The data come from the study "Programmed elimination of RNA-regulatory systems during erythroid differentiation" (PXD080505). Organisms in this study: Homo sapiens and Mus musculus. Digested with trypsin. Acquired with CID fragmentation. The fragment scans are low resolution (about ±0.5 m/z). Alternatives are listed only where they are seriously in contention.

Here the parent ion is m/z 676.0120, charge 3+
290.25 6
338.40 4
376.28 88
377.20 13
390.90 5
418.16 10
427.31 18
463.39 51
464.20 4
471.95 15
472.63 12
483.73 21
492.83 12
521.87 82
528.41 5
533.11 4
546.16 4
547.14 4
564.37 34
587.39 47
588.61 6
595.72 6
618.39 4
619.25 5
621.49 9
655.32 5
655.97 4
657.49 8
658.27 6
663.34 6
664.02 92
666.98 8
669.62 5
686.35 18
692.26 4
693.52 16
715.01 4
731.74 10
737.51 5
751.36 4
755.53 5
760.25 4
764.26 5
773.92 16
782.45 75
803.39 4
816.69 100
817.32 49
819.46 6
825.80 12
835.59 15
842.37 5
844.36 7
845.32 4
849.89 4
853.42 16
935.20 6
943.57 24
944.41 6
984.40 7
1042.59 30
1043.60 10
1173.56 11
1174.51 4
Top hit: [+229.1629]-WMAPEVVMC[+57.0215]ETSK[+229.1629]
Confidence: confident
Lower-ranked matches: nothing close
Modified residues: a TMT 6/10/11-plex tag on the N-terminus, carbamidomethylation on C9 and a TMT 6/10/11-plex tag on K13
Monoisotopic mass: 2025.0139 Da
Mass error: +0.1 ppm
Intensity explained: 56%
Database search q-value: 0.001
Neutral mass: 2025.014 Da
Order taken from the database: W1-A3, P4-E5
Interpreted peaks: 376.28: y1, 377.20: y1+i, 427.31: y5^2, 463.39: y2, 464.20: y2+i, 472.63: b6^2, 483.73: y6-H2O^2, 492.83: y6^2, 521.87: b7^2, 564.37: y3, 587.39: b8^2, 618.39: b3, 693.52: y4, 782.45: b11^2, 825.80: b12^2, 844.36: b5, 845.32: b5+i, 853.42: y5, 943.57: b6, 944.41: b6+i, 984.40: y6, 1042.59: b7, 1043.60: b7+i, 1173.56: b8, 1174.51: b8+i